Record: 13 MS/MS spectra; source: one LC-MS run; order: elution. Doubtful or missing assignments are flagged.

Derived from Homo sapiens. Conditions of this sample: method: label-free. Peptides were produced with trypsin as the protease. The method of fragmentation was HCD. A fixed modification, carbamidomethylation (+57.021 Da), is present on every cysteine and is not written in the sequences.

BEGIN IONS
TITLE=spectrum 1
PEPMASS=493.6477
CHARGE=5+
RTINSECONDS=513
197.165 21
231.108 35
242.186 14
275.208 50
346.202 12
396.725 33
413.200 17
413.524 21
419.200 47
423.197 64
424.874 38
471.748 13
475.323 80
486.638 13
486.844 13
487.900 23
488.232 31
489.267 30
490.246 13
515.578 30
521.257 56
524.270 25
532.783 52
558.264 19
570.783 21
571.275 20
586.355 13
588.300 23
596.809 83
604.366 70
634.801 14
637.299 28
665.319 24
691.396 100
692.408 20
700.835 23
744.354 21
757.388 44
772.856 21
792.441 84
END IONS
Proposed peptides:
  KIEGKDEKNDN[Deamidated]GASGQTSESIKK - probable, 85%
  KIEGKDEKN[Deamidated]DNGASGQTSESIKK - outside chance, 10%
Mass error: -2.7 ppm
Intensity explained: 65%
Identified fragments, assuming the first: b2 242.186 | y2 275.208 | y6++ 346.202 | y7++ 396.725 | b11+++ 424.874 | y4 475.323 | y9++ 489.267 | p-NH3^5 490.246 | b15+++ 515.578 | y10-NH3++ 524.270 | y10++ 532.783 | b16+++ 558.264 | b10-NH3++ 570.783 | y5-H2O 586.355 | y12-NH3++ 588.300 | y12++ 596.809 | y5 604.366 | b12++ 665.319 | y6 691.396 | b13++ 700.835 | b14++ 744.354 | b15++ 772.856 | y7 792.441

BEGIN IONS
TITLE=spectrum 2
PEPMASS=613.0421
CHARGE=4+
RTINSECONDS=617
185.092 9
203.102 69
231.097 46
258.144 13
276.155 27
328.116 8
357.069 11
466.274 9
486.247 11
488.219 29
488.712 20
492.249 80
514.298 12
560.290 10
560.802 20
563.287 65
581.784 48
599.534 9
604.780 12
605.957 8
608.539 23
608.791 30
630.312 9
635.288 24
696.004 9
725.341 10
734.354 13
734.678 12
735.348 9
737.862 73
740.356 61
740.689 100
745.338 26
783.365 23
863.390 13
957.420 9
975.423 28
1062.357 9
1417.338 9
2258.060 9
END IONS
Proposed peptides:
  TEDEKEKDPEEKKEVTEEEK - probable, 90%
Mass error: +0.1 ppm
Intensity explained: 68%
Identified fragments: y3++ 203.102 | b2 231.097 | y2-H2O 258.144 | y2 276.155 | b3-H2O 328.116 | b8++ 488.219 | y12+++ 492.249 | y9++ 560.290 | p-H2O++++ 608.539 | p-NH3++++ 608.791 | y5 635.288 | b18+++ 725.341 | y6 734.354 | y12++ 737.862 | y18+++ 740.356 | y18+++ isotope 740.689 | y19+++ 783.365 | y7 863.390 | b8-H2O 957.420 | b8 975.423

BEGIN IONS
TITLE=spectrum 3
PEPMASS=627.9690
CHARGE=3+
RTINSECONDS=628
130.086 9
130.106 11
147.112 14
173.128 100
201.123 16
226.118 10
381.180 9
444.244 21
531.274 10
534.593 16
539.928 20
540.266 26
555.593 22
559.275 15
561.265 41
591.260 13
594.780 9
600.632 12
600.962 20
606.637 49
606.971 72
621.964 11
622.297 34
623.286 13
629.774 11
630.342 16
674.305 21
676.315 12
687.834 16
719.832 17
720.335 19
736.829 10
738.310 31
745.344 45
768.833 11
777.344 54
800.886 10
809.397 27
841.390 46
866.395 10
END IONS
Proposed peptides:
  SLKDSVASNNKDQNSM[Oxidation]K - secure, 99%
Mass error: -2.5 ppm
Intensity explained: 79%
Identified fragments: y1-NH3 130.086 | y1 147.112 | a2 173.128 | b2 201.123 | y3 381.180 | b4 444.244 | b5 531.274 | y15+++ 561.265 | y10++ 591.260 | p-CH4SO+++ 606.637 | p-CH4SO+++ isotope 606.971 | p-H2O+++ 621.964 | p-NH3+++ 622.297 | y5 623.286 | b6 630.342 | y6-CH4SO 674.305 | y12++ 676.315 | y13-CH4SO++ 687.834 | y13++ 719.832 | y13++ isotope 720.335 | y6 738.310 | y14-CH4SO++ 745.344 | y14-NH3++ 768.833 | y14++ 777.344 | y15-CH4SO++ 809.397 | y15++ 841.390 | y7 866.395

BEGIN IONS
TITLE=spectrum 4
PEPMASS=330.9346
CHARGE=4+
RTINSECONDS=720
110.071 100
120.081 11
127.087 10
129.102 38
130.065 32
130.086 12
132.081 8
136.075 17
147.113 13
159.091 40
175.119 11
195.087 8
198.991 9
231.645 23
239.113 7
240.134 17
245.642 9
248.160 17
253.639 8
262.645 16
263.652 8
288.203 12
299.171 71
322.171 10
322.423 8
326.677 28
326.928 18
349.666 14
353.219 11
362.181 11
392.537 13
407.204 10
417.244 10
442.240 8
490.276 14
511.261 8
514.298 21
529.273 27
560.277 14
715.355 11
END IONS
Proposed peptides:
  KQIHVWSGHTK - secure, 99%
Mass error: -0.4 ppm
Intensity explained: 56%
Identified fragments: imm. H 110.071 | b2-H2O++ 120.081 | y1-H2O 129.102 | y1-NH3 130.086 | y1 147.113 | imm. W 159.091 | internal-GH 195.087 | internal-HT 239.113 | b2-NH3 240.134 | b4-NH3++ 245.642 | y2 248.160 | p-NH3++++ 326.677 | p-NH3++++ isotope 326.928 | y6-NH3++ 349.666 | b3-NH3 353.219 | y4 442.240 | b4-NH3 490.276 | y5-H2O 511.261 | y5 529.273 | y6 715.355

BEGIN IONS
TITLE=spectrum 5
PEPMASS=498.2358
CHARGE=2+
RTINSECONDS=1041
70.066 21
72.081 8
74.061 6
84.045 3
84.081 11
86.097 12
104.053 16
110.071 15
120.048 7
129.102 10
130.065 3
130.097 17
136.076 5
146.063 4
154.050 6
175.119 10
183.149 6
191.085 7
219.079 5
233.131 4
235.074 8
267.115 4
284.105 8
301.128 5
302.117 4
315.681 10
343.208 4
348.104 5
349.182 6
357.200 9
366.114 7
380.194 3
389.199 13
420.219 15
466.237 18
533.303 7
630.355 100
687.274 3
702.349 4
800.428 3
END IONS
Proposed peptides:
  MSM[Oxidation]PIASSR - probable, 95%
Mass error: -0.5 ppm
Intensity explained: 67%
Identified fragments: imm. P 70.066 | imm. L/I 86.097 | imm. M 104.053 | y1 175.119 | a2 191.085 | b2 219.079 | internal-SM[Oxidation] 235.074 | b3-CH4SO 302.117 | y6++ 315.681 | b3-H2O 348.104 | y3 349.182 | y7-CH4SO++ 357.200 | b3 366.114 | y7-H2O++ 380.194 | y7++ 389.199 | y4 420.219 | p-CH4SO++ 466.237 | y5 533.303 | y6 630.355 | y8-CH4SO 800.428

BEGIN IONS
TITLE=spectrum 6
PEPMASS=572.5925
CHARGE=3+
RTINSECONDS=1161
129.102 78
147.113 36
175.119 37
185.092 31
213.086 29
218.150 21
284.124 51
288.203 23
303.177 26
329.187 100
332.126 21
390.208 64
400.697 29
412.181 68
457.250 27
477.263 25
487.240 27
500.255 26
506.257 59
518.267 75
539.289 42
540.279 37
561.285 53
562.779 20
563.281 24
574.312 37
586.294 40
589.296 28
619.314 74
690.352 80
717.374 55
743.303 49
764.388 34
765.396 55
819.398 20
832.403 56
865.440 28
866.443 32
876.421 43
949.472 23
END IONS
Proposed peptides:
  DPAQPM[Oxidation]SPGEATQSGAR - secure, 99%
Mass error: -1.4 ppm
Intensity explained: 43%
Identified fragments: y1 175.119 | a2 185.092 | b2 213.086 | b3 284.124 | y3 303.177 | internal-PM[Oxidation]S 332.126 | y4 390.208 | b4 412.181 | y10++ 487.240 | y5-H2O 500.255 | y5 518.267 | y6 619.314 | y7 690.352 | b7 743.303 | y8 819.398 | y9 876.421

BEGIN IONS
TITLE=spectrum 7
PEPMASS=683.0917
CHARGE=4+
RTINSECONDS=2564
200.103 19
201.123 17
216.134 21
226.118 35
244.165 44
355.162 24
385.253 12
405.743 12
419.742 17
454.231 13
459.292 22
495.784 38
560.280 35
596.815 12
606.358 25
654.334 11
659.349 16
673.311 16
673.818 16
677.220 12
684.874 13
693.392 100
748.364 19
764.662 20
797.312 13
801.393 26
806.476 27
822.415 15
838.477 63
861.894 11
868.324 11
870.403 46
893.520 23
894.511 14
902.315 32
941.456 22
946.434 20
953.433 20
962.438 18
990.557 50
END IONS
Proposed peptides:
  KQKPQEVPQEN[Deamidated]GMEDPSISFSKPK - secure, 98%
Mass error: -0.0 ppm
Intensity explained: 67%
Identified fragments: internal-SI 201.123 | internal-SK 216.134 | internal-PQ 226.118 | y2 244.165 | internal-PQE 355.162 | b3 385.253 | b7++ 419.742 | internal-PQEV 454.231 | y4 459.292 | y9++ 495.784 | b10++ 596.815 | y5 606.358 | b11++ 654.334 | y6 693.392 | b13++ 748.364 | y7 806.476 | b7 838.477 | b15++ 870.403 | y17++ 946.434 | b17-H2O++ 953.433 | b17++ 962.438 | y9 990.557

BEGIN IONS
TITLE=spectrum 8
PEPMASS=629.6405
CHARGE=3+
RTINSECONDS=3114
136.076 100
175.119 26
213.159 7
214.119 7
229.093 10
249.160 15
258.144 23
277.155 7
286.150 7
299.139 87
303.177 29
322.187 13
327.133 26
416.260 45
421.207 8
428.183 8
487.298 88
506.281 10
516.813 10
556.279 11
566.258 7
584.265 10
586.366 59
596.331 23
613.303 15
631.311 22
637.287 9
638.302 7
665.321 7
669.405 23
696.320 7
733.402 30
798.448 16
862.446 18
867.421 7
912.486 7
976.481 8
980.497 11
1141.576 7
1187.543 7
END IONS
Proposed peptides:
  YYTGVVNNNEM[Oxidation]VALQR - secure, 99%
Mass error: +0.2 ppm
Intensity explained: 79%
Identified fragments: imm. Y 136.076 | y1 175.119 | internal-VN 214.119 | internal-NN 229.093 | internal-TGV 258.144 | y2-NH3 286.150 | a2 299.139 | y2 303.177 | b2 327.133 | y3 416.260 | internal-YTGV 421.207 | b3 428.183 | y4 487.298 | a5 556.279 | b5-H2O 566.258 | b5 584.265 | y5 586.366 | y6-CH4SO 669.405 | y6 733.402 | y7-CH4SO 798.448 | y7 862.446 | y8-CH4SO 912.486 | y8 976.481 | y10-NH3 1187.543

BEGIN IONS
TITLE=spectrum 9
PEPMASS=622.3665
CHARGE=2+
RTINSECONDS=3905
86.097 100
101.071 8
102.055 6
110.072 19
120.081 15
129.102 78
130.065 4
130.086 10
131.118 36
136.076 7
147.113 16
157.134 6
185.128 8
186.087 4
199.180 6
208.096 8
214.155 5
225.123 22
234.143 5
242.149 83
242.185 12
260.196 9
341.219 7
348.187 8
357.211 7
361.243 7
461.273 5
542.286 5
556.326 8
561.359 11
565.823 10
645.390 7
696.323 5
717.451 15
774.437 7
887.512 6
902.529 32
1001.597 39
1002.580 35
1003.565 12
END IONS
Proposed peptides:
  LQVGQ[Deamidated]GVSLTLK - favoured, 75%
  LQVGQGVSLTLK via the M+1 peak - outside chance, 25%
Identified fragments, assuming the first: imm. L/I 86.097 | imm. Q 101.071 | y1-H2O 129.102 | y1-NH3 130.086 | y1 147.113 | a2 214.155 | b2-NH3 225.123 | b2 242.149 | y2-H2O 242.185 | y2 260.196 | b3 341.219 | internal-GVSL 357.211 | y3 361.243 | y5 561.359 | y11++ 565.823 | y7 717.451 | y10 1002.580

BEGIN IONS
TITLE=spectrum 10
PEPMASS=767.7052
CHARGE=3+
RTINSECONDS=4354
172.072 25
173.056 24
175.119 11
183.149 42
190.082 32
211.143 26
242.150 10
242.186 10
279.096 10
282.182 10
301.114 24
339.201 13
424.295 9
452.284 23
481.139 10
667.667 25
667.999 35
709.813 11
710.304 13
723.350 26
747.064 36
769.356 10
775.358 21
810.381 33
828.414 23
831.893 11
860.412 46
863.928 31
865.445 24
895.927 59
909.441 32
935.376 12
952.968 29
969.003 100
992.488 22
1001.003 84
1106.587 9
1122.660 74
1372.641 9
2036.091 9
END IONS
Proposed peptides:
  DGQPLAGLIQDHM[Oxidation]VSGASMTTR - probable, 90%
Mass error: +2.1 ppm
Intensity explained: 65%
Identified fragments: b2 173.056 | y1 175.119 | internal-LAG 242.150 | internal-PLA 282.182 | b3 301.114 | internal-QPL 339.201 | internal-PLAGL 452.284 | y19+++ 667.667 | y19+++ isotope 667.999 | y13-H2O++ 709.813 | y13-NH3++ 710.304 | y7 723.350 | y14++ 775.358 | y8 810.381 | y16-CH4SO++ 828.414 | y15++ 831.893 | y16++ 860.412 | y17-CH4SO++ 863.928 | y17++ 895.927 | y9 909.441 | y19-CH4SO++ 969.003 | y19-NH3++ 992.488 | y19++ 1001.003

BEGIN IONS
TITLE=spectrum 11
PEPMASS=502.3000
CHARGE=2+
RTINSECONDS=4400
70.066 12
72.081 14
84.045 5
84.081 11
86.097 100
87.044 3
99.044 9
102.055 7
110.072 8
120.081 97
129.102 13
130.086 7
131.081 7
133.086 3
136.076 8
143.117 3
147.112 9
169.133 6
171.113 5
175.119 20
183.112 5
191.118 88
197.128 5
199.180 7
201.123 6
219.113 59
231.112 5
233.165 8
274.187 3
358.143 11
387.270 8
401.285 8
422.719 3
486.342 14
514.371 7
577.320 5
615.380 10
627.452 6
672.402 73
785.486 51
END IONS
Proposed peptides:
  AFLGQ[Deamidated]VLVR - secure, 99%
Mass error: -0.8 ppm
Intensity explained: 75%
Identified fragments: imm. V 72.081 | imm. L/I 86.097 | imm. F 120.081 | internal-LG-CO 143.117 | internal-LG 171.113 | y1 175.119 | a2 191.118 | b2 219.113 | y2 274.187 | y3 387.270 | y4 486.342 | y5 615.380 | y6 672.402 | y7 785.486

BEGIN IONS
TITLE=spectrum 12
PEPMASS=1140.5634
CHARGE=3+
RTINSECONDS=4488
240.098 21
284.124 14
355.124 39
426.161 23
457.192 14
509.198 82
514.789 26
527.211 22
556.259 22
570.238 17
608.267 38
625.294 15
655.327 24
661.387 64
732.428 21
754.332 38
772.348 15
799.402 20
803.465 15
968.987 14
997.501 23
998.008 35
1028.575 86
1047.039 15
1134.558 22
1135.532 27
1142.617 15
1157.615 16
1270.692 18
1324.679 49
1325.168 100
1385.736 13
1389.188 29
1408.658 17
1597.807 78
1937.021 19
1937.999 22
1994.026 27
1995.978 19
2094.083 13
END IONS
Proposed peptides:
  QQDATVEPETEVVGPELPDDLEPQAAPTSTKK - probable, 90%
Mass error: +1.6 ppm
Intensity explained: 73%
Identified fragments: b2-NH3 240.098 | internal-GPE 284.124 | b3-NH3 355.124 | b4-NH3 426.161 | internal-EPET 457.192 | y10++ 514.789 | b5-NH3 527.211 | internal-PETEV 556.259 | internal-PDDLE 570.238 | b6-H2O 625.294 | internal-PETEVV 655.327 | y6 661.387 | y7 732.428 | b7-H2O 754.332 | b7 772.348 | y15++ 799.402 | y8 803.465 | y18++ 968.987 | y19++ 997.501 | y19++ isotope 998.008 | y10 1028.575 | y20++ 1047.039 | p-H2O+++ 1134.558 | y11 1157.615 | y12 1270.692 | y25++ 1324.679 | y13 1385.736 | y26++ 1389.188 | b13-H2O 1408.658 | y15 1597.807 | y18 1937.021 | y19 1994.026

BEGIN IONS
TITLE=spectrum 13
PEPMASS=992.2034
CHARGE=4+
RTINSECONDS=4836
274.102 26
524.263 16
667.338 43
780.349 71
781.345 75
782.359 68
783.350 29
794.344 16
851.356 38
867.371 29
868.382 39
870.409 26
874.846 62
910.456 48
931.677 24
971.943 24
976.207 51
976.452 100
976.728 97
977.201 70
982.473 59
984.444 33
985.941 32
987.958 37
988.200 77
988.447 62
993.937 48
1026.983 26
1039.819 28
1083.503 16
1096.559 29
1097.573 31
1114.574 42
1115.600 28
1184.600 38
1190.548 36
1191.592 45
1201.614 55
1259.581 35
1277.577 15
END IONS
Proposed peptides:
  SGVMSEKDHM[Oxidation]VTMHDVLDAQWLYDNHKDESYLR - outside chance, 35%
  SGVM[Oxidation]SEKDHMVTMHDVLDAQWLYDNHKDESYLR - outside chance, 30%
  SGVMSEKDHMVTM[Oxidation]HDVLDAQWLYDNHKDESYLR - outside chance, 25%
Identified fragments, assuming the first: y8++ 524.263 | y5 667.338 | y6 782.359 | b15++ 851.356 | y7 910.456 | p-NH3++++ 987.958 | p-NH3++++ isotope 988.200 | p-NH3++++ 2nd isotope 988.447 | y16++ 1026.983 | y17++ 1083.503 | y19++ 1190.548 | y10-NH3 1259.581